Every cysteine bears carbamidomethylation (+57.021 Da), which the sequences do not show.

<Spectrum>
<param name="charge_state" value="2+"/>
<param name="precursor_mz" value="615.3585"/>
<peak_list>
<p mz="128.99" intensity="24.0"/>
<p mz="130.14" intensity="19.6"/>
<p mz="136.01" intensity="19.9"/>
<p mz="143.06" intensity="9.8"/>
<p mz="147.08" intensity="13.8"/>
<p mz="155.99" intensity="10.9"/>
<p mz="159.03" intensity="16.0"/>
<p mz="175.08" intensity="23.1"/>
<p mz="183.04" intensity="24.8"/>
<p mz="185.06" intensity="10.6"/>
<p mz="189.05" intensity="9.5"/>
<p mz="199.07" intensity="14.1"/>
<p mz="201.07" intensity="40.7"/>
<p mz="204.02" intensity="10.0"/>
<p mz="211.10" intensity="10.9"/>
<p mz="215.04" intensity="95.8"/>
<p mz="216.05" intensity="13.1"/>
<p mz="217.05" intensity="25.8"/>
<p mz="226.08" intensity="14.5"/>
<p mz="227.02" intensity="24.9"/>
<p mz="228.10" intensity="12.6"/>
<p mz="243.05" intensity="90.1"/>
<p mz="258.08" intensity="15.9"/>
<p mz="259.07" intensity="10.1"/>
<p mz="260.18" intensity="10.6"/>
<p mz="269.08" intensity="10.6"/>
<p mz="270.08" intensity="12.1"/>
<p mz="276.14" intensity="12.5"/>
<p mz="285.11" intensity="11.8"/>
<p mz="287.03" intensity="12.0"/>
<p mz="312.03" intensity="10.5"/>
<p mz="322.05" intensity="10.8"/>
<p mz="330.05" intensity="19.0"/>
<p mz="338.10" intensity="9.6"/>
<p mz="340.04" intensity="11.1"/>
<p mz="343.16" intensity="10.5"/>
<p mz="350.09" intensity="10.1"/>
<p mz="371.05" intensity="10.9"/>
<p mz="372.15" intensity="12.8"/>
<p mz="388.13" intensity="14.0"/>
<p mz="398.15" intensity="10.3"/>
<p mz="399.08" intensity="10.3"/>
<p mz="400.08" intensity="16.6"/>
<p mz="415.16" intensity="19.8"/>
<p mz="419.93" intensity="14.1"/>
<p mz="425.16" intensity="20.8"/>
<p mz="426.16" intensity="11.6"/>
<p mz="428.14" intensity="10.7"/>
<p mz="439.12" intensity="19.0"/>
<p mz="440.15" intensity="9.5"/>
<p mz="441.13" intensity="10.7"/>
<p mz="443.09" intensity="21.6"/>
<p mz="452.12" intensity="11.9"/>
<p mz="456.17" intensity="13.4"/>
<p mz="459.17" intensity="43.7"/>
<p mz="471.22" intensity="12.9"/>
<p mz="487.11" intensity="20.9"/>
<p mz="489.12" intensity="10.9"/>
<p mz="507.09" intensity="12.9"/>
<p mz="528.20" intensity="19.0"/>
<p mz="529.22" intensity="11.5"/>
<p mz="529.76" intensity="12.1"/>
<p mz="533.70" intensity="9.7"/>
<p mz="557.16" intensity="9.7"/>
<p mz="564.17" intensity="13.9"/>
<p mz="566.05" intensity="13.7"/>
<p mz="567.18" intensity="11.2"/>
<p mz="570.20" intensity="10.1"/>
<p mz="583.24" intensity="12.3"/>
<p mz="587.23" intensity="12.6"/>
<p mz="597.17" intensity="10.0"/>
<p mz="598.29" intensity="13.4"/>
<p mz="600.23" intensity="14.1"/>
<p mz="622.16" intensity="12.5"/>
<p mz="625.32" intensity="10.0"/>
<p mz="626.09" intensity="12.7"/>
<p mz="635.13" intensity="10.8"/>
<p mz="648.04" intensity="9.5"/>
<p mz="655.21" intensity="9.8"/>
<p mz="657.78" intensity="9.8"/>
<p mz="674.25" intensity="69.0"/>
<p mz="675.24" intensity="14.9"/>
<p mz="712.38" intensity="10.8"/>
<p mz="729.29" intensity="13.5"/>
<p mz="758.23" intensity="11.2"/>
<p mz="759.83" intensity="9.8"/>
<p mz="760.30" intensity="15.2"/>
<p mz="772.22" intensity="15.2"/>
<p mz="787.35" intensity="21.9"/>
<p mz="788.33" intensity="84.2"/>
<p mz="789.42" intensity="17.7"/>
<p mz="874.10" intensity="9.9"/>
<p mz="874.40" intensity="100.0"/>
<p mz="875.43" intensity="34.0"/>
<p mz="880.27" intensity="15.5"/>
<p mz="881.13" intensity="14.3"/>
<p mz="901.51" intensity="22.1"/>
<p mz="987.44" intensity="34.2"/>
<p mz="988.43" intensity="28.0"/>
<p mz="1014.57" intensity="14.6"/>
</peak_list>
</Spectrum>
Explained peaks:
- 147.08: y1+ +K
- 260.18: y2+ +L
- 388.13: y3+ +Q
- 459.17: y4+ +A
- 587.23: y5+ +Q
- 674.25: y6+ +S
- 787.35: y7+ +L
- 874.40: y8+ +S
- 987.44: y9+ +I
- 243.05: b2+ +LE
- 443.09: b4+ +IS
- 128.99: y1-H2O+
- 441.13: y4-H2O+
- 570.20: y5-NH3+
- 338.10: b3-H2O+
- 425.16: b4-H2O+
- 215.04: a2+
- 415.16: a4+
- 675.24: y6+ isotope
- 875.43: y8+ isotope
Peptide call: LEISLSQAQLK (confidence 0.99)
Chemical formula: C54H96N14O18
Precursor mass error: -0.2 ppm
Share of listed intensity explained: 36%
Bonds covered: 9 of 10

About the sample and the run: Species sampled: Trichodesmium erythraeum IMS101. Sample conditions: strain: IMS101. Digestion: trypsin. The spectra were recorded on Orbitrap Fusion. Expect fragment mass errors of up to 0.5 m/z.